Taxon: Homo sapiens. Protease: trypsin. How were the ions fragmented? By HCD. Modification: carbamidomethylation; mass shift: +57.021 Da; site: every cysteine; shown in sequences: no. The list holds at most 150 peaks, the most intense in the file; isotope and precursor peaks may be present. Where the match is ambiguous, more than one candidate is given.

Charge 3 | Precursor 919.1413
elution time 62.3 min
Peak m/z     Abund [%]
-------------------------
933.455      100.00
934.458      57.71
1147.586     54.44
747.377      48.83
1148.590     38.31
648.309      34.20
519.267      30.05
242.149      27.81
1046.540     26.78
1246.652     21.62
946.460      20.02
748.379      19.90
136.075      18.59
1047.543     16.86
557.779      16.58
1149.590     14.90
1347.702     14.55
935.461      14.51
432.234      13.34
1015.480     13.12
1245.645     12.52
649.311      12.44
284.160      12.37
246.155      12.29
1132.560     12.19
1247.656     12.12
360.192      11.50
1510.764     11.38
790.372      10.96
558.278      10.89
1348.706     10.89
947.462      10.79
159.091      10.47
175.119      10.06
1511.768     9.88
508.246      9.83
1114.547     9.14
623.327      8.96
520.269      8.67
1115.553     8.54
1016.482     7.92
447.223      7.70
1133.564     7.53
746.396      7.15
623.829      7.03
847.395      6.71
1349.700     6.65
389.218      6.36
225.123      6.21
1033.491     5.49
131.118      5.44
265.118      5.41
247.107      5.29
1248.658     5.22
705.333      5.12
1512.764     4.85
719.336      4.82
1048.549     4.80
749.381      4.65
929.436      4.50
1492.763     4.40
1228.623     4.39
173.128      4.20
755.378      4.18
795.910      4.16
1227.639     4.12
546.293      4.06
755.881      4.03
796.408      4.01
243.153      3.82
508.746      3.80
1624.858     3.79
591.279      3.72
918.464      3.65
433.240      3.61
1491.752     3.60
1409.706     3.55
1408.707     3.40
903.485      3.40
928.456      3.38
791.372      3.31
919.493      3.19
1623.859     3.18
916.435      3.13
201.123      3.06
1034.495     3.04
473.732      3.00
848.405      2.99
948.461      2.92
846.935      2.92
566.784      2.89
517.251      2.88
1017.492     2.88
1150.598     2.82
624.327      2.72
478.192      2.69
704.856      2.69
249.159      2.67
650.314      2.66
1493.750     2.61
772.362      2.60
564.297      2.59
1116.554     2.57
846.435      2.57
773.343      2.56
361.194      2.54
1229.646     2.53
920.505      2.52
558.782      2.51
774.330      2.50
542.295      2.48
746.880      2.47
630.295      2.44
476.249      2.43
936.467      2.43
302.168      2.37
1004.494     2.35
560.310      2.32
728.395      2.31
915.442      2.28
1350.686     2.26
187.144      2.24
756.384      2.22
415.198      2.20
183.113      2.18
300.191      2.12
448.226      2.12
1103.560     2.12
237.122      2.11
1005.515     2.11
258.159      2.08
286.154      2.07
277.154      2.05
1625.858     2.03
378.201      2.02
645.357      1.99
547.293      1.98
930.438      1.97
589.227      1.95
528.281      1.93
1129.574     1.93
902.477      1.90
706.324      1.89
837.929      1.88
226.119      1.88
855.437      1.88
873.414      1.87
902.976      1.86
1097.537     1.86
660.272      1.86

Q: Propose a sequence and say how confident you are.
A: LQFSDQAGVSVLYTVTLWVESWAR
How sure: very high

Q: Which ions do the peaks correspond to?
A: 175.119 y1 +R, 246.155 y2 +A, 432.234 y3 +W, 519.267 y4 +S, 648.309 y5 +E, 747.377 y6 +V, 933.455 y7 +W, 1046.540 y8 +L, 1147.586 y9 +T, 1246.652 y10 +V, 1347.702 y11 +T, 1510.764 y12 +Y, 1623.859 y13 +L, 242.149 b2 +LQ, 389.218 b3 +F, 476.249 b4 +S, 591.279 b5 +D, 719.336 b6 +Q, 790.372 b7 +A, 847.395 b8 +G, 946.460 b9 +V, 1033.491 b10 +S, 1132.560 b11 +V, 1245.645 b12 +L, 1408.707 b13 +Y, 630.295 y5-H2O, 915.442 y7-H2O, 916.435 y7-NH3, 1129.574 y9-H2O, 1492.763 y12-H2O, 746.880 y12-H2O++, 225.123 b2-NH3, 772.362 b7-H2O, 773.343 b7-NH3, 928.456 b9-H2O, 929.436 b9-NH3, 1015.480 b10-H2O, 1114.547 b11-H2O, 1227.639 b12-H2O, 1228.623 b12-NH3, 1491.752 b14-H2O, 918.464 a9, 173.128 internal-TV-CO, 183.113 internal-TV-H2O, 201.123 internal-TV, 237.122 internal-YT-CO, 247.107 internal-YT-H2O, 249.159 internal-LY-CO, 258.159 internal-WV-CO, 265.118 internal-YT, 277.154 internal-LY, 284.160 internal-TVT-H2O, 286.154 internal-WV, 300.191 internal-SVL, 302.168 internal-TVT, 360.192 internal-LYT-H2O, 378.201 internal-LYT, 415.198 internal-WVE, 478.192 internal-QFSD, 528.281 internal-LWVE, 136.075 Imm-Y, 159.091 Imm-W, 243.153 b2 isotope, 361.194 internal-LYT-H2O isotope, 433.240 y3 isotope, 520.269 y4 isotope, 649.311 y5 isotope, 650.314 y5 2nd isotope, 748.379 y6 isotope, 749.381 y6 2nd isotope, 791.372 b7 isotope, 848.405 b8 isotope, 930.438 b9-NH3 isotope, 934.458 y7 isotope, 935.461 y7 2nd isotope, 936.467 y7 3rd isotope, 947.462 b9 isotope, 948.461 b9 2nd isotope, 1016.482 b10-H2O isotope, 1017.492 b10-H2O 2nd isotope, 1034.495 b10 isotope, 1047.543 y8 isotope, 1048.549 y8 2nd isotope, 1115.553 b11-H2O isotope, 1116.554 b11-H2O 2nd isotope, 1133.564 b11 isotope, 1148.590 y9 isotope, 1149.590 y9 2nd isotope, 1150.598 y9 3rd isotope, 1247.656 y10 isotope, 1248.658 y10 2nd isotope, 1348.706 y11 isotope, 1349.700 y11 2nd isotope, 1409.706 b13 isotope, 1511.768 y12 isotope, 1512.764 y12 2nd isotope, 1624.858 y13 isotope, 1625.858 y13 2nd isotope

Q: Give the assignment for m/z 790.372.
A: m/z 790.372 is due to b7, that is, the first 7 residues (LQFSDQA), charge 1+.

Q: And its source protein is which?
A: Interleukin-12 receptor subunit beta-1 (IL12RB1, P42701), residues 97 to 120.

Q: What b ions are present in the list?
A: b2, b3, b4, b5, b6, b7, b8, b9, b10, b11, b12 and b13.